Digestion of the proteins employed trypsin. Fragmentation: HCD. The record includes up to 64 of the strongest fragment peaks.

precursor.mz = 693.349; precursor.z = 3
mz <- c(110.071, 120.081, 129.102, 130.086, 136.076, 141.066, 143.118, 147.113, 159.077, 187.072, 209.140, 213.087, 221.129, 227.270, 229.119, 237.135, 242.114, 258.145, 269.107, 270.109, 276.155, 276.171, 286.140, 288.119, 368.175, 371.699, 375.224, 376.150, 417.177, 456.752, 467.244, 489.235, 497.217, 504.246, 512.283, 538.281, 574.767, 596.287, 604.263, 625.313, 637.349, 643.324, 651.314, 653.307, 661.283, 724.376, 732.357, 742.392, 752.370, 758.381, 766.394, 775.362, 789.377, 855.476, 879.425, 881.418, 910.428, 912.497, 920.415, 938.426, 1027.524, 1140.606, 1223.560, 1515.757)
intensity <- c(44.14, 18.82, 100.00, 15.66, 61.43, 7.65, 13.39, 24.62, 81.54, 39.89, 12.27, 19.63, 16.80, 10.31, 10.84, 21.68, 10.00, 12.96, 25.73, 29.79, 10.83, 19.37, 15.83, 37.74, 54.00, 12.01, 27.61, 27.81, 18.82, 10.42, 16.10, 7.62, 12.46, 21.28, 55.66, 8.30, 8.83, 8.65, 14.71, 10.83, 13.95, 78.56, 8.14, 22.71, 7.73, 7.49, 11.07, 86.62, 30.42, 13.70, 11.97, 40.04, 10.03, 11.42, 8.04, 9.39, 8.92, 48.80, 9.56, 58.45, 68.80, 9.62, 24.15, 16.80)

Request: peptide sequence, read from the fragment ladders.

The 3+ precursor ion, m/z 693.349, has neutral mass 2077.025 Da.

y ladder as read from the C-terminus, with water plus a proton (19.018) as the base:
y1 147.113: +128.095 = K
y2 276.155: +129.042 = E
y3 375.224: +99.069 = V
y4 512.283: +137.059 = H
y5 643.324: +131.041 = M
y6 742.392: +99.068 = V
y7 855.476: +113.084 = L/I
y8 912.497: +57.021 = G
y9 1027.524: +115.027 = D
y10 1140.606: +113.082 = L/I
y? 1515.757: +375.151 = an unassigned stretch
Difference between MH+ and the last y ion: 562.28 = an unassigned stretch

Series: b; read from: N-terminus; start: a proton (1.007):
b? 187.072: +186.065 = possibly W, or A + D, or E + G
b? 288.119: +101.047 = T
b? 775.362: +487.243 = an unassigned stretch
b? 938.426: +163.064 = Y
b? 1223.560: +285.134 = possibly E + R, or V + W

Joining the ladders at b 288.119 and y 1515.757: 275.16 = possibly F + K
Joining the ladders at b 775.362 and y 1515.757: 212.08 = possibly D + P

Reading, N- to C-terminus: (186.065 Da)T(275.16 Da)(212.08 Da)YLDGLVMHVEK (unresolved stretches are given as masses). Each L may be isoleucine.

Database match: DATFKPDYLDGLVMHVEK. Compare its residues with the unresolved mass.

186.065: DA, 186.064 by calculation
275.16: FK, 275.163 by calculation
212.08: PD, 212.080 by calculation
Whole peptide: calculated 2077.019 Da, measured 2077.025.

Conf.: 0.99
Interpreted peaks:
mz,ion
110.07,imm. H
120.08,imm. F
129.10,y1-H2O
130.09,y1-NH3
136.08,imm. Y
147.11,y1
159.08,a2
187.07,b2
209.14,int HV-CO
213.09,int PD
229.12,int LD
237.14,int HV
258.15,y2-H2O
269.11,int MH
270.11,b3-H2O
276.16,y2
276.17,int FK
286.14,int LDG
288.12,b3
368.18,int VMH
371.70,y6++
375.22,y3
376.15,int PDY
417.18,b4-H2O
456.75,y8++
467.24,int VMHV
489.24,int PDYL
497.22,int MHVE
504.25,int KPDY
512.28,y4
574.77,b10-H2O++
604.26,int PDYLD
625.31,y5-H2O
643.32,y5
661.28,int PDYLDG
724.38,y6-H2O
742.39,y6
758.38,y13++
775.36,b7
855.48,y7
910.43,a8
912.50,y8
920.42,b8-H2O
938.43,b8
1027.52,y9
1140.61,y10
1223.56,b11
1515.76,y13